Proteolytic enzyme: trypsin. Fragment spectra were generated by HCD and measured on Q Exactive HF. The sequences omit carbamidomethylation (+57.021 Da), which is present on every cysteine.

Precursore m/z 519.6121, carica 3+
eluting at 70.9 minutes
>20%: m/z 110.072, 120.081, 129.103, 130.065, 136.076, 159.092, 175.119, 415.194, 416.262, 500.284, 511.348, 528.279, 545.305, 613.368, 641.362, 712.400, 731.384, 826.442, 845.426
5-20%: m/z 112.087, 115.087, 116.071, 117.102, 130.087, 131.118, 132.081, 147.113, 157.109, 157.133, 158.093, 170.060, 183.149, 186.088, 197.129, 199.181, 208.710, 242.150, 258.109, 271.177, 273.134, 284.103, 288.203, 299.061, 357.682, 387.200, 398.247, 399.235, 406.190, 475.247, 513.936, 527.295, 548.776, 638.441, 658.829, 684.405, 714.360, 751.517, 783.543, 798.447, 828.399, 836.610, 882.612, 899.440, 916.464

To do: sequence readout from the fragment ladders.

Given a precursor m/z of 519.6121 and a charge of 3+, the neutral mass equals 1555.814 Da.

The y-ion series, read from the C-terminus, with a start of 19.018 (water plus a proton):
y1 175.119: +156.101 = R
y2 288.203: +113.084 = L/I
y3 416.262: +128.059 = Q
y4 545.305: +129.043 = E
y5 731.384: +186.079 = W
y6 845.426: +114.042 = N
y7 916.464: +71.038 = A
Remaining mass between the last y ion and MH+: 640.36 = residues not identified by this step

b series, N-terminal residue first, counted from a proton (1.007):
b? 415.194: +414.187 = residues not identified by this step
b? 528.279: +113.085 = L/I
b? 641.362: +113.083 = L/I
b? 712.400: +71.038 = A
b? 826.442: +114.042 = N

Result: (414.187 Da)LLANWEQLR, incomplete where a mass is shown. L = Leu or Ile.

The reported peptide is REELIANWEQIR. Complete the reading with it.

REE accounts for the 414.187 gap (calc. 414.186).
Total: 1555.811 Da calculated, 1555.814 Da from the precursor.

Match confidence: almost certain, 99%
Fragment annotation:
imm. R-NH3 112.09
y1-H2O 157.11
y1-NH3 158.09
imm. W 159.09
y1 175.12
int. AN 186.09
int. QI 242.15
int. EQ 258.11
y2-NH3 271.18
y2 288.20
y5-NH3++ 357.68
a3 387.20
y3-NH3 399.24
b3 415.19
y3 416.26
a4 500.28
precursor-NH3+++ 513.94
y4-H2O 527.30
b4 528.28
y4 545.31
a5 613.37
b5 641.36
a6 684.41
b6 712.40
y5-NH3 714.36
y5 731.38
a7 798.45
b7 826.44
y6-NH3 828.40
y6 845.43
y7-NH3 899.44
y7 916.46